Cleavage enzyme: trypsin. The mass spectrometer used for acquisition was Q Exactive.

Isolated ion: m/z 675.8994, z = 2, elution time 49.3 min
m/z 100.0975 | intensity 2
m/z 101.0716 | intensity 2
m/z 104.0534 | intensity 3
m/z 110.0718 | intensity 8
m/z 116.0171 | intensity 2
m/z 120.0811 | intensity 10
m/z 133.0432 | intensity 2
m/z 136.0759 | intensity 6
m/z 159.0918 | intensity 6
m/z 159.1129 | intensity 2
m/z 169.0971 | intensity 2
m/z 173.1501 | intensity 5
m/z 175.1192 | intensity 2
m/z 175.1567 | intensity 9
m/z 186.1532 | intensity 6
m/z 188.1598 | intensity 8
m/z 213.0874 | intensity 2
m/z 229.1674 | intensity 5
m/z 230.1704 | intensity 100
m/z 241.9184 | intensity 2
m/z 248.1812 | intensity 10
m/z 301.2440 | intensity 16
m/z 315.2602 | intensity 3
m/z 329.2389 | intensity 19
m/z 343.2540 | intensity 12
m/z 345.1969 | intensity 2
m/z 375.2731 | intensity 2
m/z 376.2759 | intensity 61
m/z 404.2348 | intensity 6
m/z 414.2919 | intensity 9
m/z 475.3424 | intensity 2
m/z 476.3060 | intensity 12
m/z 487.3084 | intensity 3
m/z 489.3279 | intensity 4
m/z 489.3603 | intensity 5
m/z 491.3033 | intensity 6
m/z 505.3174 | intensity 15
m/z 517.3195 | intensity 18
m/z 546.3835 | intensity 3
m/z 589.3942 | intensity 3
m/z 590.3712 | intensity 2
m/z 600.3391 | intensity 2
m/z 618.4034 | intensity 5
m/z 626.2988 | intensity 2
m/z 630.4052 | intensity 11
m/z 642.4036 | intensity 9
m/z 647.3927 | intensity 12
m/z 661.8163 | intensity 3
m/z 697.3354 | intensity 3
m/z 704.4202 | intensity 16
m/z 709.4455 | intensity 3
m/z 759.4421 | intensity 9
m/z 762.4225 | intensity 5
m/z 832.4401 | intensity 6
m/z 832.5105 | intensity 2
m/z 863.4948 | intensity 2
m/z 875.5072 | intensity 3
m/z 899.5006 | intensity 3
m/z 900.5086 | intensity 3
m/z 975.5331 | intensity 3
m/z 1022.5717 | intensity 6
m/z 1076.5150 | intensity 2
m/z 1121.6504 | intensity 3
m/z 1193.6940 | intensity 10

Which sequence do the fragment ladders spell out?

Taking the precursor at m/z 675.8994 with its charge of 2+, we get a neutral mass of 1349.784 Da.

The y ladder begins at 19.018 (water plus a proton) and is read from the C-terminus:
y1 376.2759: +357.2581 = K(+229.16)
y2 491.3033: +115.0274 = D
y3 590.3712: +99.0679 = V
y4 647.3927: +57.0215 = G
y5 762.4225: +115.0298 = D
y6 875.5072: +113.0847 = L/I
y7 1022.5717: +147.0645 = F
Intact peptide (MH+) less the final y ion: 328.22 = V with the terminal +229.16

Here is the b series, read from the N-terminus and starting from a proton (1.007):
b1 329.2389: +328.2316 = V with the terminal +229.16
b2 476.3060: +147.0671 = F
b3 589.3942: +113.0882 = L/I
b4 704.4202: +115.0260 = D
b(n) 975.5331: +271.1129 = a mass that would fit D + R
Mass difference, last b ion to MH+ minus H2O: 357.25 = K(+229.16)

matched_peptide = (tmt)-VFLDGVDK(tmt); calculated_mass = 1349.796 Da. Telling L from I takes more than these masses.

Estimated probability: 99%
Ions assigned: 120.0811 (imm. F) | 230.1704 (tag ion) | 301.2440 (a1) | 329.2389 (b1) | 376.2759 (y1) | 476.3060 (b2) | 491.3033 (y2) | 589.3942 (b3) | 590.3712 (y3) | 647.3927 (y4) | 704.4202 (b4) | 762.4225 (y5) | 875.5072 (y6) | 975.5331 (b7) | 1022.5717 (y7)